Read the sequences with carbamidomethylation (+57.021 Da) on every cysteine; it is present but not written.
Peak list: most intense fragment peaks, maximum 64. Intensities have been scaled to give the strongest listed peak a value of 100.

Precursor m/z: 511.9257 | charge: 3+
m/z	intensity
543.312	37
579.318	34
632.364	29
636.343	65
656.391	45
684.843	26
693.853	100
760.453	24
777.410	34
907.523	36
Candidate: FDNSYFKDIKEK (prob. 99%)
Calculated mass: 1532.7511 Da | Precursor mass error: +2.7 ppm | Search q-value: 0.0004 | Residues the ladder does not order: S4-Y5, D8-K12
Marked peaks:
543.312	37	?
579.318	34	y9++
632.364	29	y5
636.343	65	y10++
656.391	45	?
684.843	26	y11-H2O++
693.853	100	y11++
760.453	24	y6
777.410	34	?
907.523	36	y7

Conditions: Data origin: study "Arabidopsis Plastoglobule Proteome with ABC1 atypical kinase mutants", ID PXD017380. Organism: Arabidopsis thaliana. Sample conditions: strain: Col-0; time: 2.5 weeks growth; medium: soil, 16 hour photoperiod. Proteolysis: trypsin. Which instrument? Q Exactive.